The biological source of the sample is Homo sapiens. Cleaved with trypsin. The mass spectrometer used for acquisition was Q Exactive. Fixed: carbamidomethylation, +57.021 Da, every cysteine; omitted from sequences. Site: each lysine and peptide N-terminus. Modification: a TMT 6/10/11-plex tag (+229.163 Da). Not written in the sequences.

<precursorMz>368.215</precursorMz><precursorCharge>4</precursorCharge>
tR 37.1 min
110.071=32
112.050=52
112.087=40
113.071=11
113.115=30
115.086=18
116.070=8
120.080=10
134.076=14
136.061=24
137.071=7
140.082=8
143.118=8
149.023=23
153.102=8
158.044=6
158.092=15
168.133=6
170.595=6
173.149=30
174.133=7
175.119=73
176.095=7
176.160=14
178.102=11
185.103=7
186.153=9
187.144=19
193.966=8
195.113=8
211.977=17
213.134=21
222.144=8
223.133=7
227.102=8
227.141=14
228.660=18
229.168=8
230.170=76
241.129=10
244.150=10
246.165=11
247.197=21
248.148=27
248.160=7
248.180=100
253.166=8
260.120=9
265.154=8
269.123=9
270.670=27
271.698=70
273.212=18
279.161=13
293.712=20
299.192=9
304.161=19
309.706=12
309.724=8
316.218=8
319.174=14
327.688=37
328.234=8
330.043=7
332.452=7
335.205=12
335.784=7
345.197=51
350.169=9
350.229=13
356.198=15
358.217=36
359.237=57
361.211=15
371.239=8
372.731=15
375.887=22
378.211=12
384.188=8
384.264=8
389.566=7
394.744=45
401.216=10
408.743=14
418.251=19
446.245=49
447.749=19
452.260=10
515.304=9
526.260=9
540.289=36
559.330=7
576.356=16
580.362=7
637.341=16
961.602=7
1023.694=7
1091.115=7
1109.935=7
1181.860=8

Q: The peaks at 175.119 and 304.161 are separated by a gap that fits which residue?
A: It works out to 129.042, which fits glutamate (E) (residue mass 129.043).

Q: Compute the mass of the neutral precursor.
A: A neutral mass of 1468.831 Da follows from (m/z − 1.00728) × 4.

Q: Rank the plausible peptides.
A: DTLRTPPRER [99%]

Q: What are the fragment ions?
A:
R-NH3 immonium: 112.087
y1-NH3: 158.092
y1: 175.119
cleaved tag: 230.170
y4 2+: 279.161
y2: 304.161
y5-NH3 2+: 319.174
y5 2+: 327.688
b1: 345.197
b4 2+: 358.217
internal-TLR: 371.239
y9 3+: 375.887
y6 2+: 378.211
b8 3+: 389.566
b5 2+: 408.743
a2: 418.251
b2: 446.245
y7-NH3 2+: 447.749
internal-RTPP: 452.260
y4-NH3: 540.289
b3: 559.330
y5-NH3: 637.341

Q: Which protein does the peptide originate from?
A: Serine/arginine repetitive matrix protein 2 (SRRM2, Q9UQ35), residues 1204 to 1213.

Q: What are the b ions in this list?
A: b1, b2, b3, b4, b5 and b8.

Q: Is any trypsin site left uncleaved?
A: The chain stayed uncut after R4 and R8, which makes 2.

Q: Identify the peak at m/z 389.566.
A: m/z 389.566 is assigned as b8 3+, that is, the first 8 residues (DTLRTPPR), charge 3+.